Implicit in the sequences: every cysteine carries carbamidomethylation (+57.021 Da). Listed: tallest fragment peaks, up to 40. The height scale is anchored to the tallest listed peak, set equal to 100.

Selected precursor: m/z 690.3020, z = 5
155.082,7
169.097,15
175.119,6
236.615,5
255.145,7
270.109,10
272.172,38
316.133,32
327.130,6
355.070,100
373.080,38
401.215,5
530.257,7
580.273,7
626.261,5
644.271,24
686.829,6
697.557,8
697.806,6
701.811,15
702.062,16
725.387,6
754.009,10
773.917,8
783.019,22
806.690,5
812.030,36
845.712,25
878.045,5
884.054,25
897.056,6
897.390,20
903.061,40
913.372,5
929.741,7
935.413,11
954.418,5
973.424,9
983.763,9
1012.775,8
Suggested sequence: PAM[+15.9949]PSSGPGDTSSSAAEREEDRKDGEEQEEPR, 99%
PTMs: oxidation on M3
Chemical formula: C135H215N43O61S
Calculated mass: 3446.4764 Da
Error: -0.8 ppm
Explained intensity: 58%
Protein's organism: Homo sapiens
Neutral mass: 3446.474 Da
Residues whose order the peaks leave open: P1-A2, P4-S6, S14-D21, R22-D24, G25-Q28
Peak labels: 155.082 (GP internal), 169.097 (b2), 175.119 (y1), 255.145 (y2-NH3), 270.109 (PGD internal), 272.172 (y2), 316.133 (b3), 327.130 (GPGD internal), 401.215 (y3), 530.257 (y4), 580.273 (b7-CH4SO), 626.261 (b7-H2O), 644.271 (b7), 686.829 (y11++), 754.009 (y19+++), 783.019 (y20+++), 812.030 (y21+++), 845.712 (y22+++), 884.054 (y23+++), 903.061 (y24+++), 913.372 (b10), 935.413 (y25+++), 954.418 (y26+++), 973.424 (y8)

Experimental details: The origin of the sample is Homo sapiens. Experimental condition: clinical group: histologically normal; time: fetal; material: ovary; extract: SDS-PAGE gel protein fractionation; method: gel fractionation, LTQ Orbitrap Velos; fraction: 07. Enzyme: trypsin. Note that fragmentation was by HCD.